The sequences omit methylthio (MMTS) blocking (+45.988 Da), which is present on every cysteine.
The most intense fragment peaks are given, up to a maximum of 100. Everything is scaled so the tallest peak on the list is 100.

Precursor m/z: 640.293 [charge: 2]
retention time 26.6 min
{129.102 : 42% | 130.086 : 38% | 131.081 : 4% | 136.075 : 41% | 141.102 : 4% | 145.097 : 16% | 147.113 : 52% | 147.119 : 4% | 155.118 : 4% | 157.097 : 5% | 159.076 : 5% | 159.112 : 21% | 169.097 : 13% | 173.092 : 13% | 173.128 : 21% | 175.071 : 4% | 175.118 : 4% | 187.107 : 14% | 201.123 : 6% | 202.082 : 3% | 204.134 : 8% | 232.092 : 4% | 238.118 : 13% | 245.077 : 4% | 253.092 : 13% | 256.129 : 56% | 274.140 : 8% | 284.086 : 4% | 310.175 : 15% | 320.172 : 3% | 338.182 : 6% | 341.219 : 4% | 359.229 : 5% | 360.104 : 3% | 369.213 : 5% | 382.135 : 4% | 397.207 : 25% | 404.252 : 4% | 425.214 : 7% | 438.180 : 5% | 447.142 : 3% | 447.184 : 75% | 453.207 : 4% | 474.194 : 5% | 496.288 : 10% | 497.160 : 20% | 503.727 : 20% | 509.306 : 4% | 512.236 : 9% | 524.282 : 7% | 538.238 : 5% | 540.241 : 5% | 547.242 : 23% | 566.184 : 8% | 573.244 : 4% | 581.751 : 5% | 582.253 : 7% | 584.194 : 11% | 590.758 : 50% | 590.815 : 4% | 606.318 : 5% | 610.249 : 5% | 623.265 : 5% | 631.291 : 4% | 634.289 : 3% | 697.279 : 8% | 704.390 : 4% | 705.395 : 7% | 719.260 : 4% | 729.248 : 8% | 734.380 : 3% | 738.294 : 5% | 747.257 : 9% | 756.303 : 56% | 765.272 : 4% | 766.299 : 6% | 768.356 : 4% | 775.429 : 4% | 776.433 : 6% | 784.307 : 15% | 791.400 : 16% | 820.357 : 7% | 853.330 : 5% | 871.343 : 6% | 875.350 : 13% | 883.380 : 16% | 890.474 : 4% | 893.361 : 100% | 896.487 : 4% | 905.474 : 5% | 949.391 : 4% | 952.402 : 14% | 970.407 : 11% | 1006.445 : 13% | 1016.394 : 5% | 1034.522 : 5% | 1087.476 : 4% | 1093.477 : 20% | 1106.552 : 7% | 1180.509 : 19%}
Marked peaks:
893.361: y7
447.184: y7^2
756.303: y6
256.129: b3-H2O
147.113: y1
590.758: y10^2
129.102: y1-H2O
136.075: immonium Y
130.086: y1-NH3
397.207: y3
547.242: y9^2
173.128: int SI-CO
159.112: a2
1093.477: y9
503.727: y8^2
497.160: int HDED
1180.509: y10
883.380: b8
310.175: y2
187.107: b2
952.402: b9-H2O
169.097: b2-H2O
253.092: int HD
1006.445: y8
875.350: y7-H2O
970.407: b9
496.288: a5
512.236: y4
274.140: b3
582.253: y10-H2O^2 iso1
425.214: int SSIH
524.282: b5
338.182: int SIH
201.123: int SI
538.238: y9-H2O^2
581.751: y10-H2O^2
369.213: b4-H2O
623.265: y5-H2O
438.180: y7-H2O^2
738.294: y6-H2O
382.135: int HDE
175.071: int SS
768.356: b7
245.077: int DE
631.291: precursor-H2O^2
453.207: int SIHD
360.104: int DED
320.172: int SIH-H2O
Candidate sequences:
  VSSIHDEDSYK	99%
Theoretical neutral mass: 1278.5728 Da | Share of listed intensity explained: 75% | Bonds covered: 9 of 10 | Order not shown by the fragments: D6-E7
Apparently also in the isolation window: SASGSVGQGSSISR [z=2] - b2 159.076, y1 175.118, y6 606.318, y7 734.380, y8 791.400, y11 1034.522

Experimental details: The sample under study is from Marchantia polymorpha. The peptides come from proteins digested with trypsin. Spectra were recorded on Orbitrap Exploris 480 using HCD fragmentation.